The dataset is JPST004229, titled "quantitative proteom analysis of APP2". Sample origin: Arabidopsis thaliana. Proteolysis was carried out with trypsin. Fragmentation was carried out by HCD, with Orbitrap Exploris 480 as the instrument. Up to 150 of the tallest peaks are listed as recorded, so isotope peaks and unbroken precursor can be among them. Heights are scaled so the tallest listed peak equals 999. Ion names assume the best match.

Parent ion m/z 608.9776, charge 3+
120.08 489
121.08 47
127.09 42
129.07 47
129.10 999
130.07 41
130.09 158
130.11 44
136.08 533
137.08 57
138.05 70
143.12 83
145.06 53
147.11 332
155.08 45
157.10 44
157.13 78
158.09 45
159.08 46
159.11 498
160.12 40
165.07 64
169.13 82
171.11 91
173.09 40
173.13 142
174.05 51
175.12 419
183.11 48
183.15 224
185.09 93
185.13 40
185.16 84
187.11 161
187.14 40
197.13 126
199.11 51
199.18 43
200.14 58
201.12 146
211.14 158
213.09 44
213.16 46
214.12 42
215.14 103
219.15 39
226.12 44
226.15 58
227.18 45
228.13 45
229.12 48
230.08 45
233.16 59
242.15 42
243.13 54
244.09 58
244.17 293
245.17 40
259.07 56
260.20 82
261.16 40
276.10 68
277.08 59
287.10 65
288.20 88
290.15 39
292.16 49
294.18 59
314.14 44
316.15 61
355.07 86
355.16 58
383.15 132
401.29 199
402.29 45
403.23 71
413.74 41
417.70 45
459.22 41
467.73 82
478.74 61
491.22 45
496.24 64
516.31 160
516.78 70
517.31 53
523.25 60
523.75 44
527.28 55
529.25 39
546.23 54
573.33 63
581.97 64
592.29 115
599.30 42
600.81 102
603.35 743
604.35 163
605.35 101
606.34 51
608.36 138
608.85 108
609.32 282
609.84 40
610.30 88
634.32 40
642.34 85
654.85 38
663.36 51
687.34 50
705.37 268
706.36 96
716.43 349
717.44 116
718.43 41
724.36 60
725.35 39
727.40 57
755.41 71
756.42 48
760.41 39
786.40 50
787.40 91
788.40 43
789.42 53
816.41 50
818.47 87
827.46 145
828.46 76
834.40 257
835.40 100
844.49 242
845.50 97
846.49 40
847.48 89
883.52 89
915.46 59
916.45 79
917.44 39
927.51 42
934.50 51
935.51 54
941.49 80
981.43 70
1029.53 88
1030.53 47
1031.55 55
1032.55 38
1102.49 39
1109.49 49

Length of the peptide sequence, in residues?
The peptide is 16 residues long.

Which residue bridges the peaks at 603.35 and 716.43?
The spacing of 113.08 matches leucine or isoleucine (L/I), whose residue mass is 113.08.

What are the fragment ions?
{"175.12": "y1", "288.20": "y2", "401.29": "y3", "516.31": "y4", "603.35": "y5", "716.43": "y6", "844.49": "y7", "145.06": "b2", "634.32": "b6", "834.40": "b8", "417.70": "b8++", "981.43": "b9", "491.22": "b9++", "1109.49": "b10", "158.09": "y1-NH3", "827.46": "y7-NH3", "413.74": "y7-H2O++", "687.34": "b7-H2O", "917.44": "b9-CH4SO", "316.15": "internal-LSD", "136.08": "imm(Y)", "137.08": "imm(Y) iso1", "402.29": "y3 iso1", "517.31": "y4 iso1", "604.35": "y5 iso1", "605.35": "y5 iso2", "835.40": "b8 iso1", "845.50": "y7 iso1"}

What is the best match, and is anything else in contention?
#1 SGYKPTAEM[+15.9949]QLSDLLR (near certain)

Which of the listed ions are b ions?
b2, b6, b8, b9 and b10.